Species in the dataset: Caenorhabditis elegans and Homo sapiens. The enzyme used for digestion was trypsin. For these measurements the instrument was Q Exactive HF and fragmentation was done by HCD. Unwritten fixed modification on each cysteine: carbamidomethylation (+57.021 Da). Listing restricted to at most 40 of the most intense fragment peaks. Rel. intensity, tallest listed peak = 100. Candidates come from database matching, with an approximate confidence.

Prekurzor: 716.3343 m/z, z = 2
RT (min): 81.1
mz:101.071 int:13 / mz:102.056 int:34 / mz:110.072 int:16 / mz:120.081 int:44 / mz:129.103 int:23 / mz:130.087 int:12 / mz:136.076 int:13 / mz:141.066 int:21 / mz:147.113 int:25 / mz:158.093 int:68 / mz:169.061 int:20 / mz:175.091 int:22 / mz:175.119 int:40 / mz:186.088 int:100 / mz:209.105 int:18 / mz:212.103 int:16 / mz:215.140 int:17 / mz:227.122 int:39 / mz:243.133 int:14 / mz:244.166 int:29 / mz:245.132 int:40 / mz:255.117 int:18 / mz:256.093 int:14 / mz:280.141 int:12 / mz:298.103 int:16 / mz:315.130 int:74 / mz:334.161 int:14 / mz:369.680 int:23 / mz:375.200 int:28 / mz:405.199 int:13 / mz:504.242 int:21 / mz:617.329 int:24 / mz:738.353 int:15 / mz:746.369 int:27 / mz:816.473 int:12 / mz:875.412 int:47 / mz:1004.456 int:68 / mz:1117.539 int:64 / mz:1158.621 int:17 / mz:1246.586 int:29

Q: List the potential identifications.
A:
#1 NAELEEELEAER, near certain

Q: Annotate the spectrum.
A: y1 (175.12); y3 (375.20); y4 (504.24); y5 (617.33); y6 (746.37); y7 (875.41); y8 (1004.46); y9 (1117.54); y10 (1246.59); b2 (186.09); b3 (315.13); b2-NH3 (169.06); b3-NH3 (298.10); a2 (158.09); int. EL-CO (215.14); int. EL (243.13); imm. E (102.06)

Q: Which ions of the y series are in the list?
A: y1, y3, y4, y5, y6, y7, y8, y9 and y10.

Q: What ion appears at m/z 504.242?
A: m/z 504.242, ion y4, the last 4 residues (EAER), charge 1+.

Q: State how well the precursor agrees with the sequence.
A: Theoretical m/z = 716.3335, thus error = +1.1 ppm.

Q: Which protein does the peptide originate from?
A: Myosin-3 (myo-3, P12844, Caenorhabditis elegans), residues 1128 to 1139.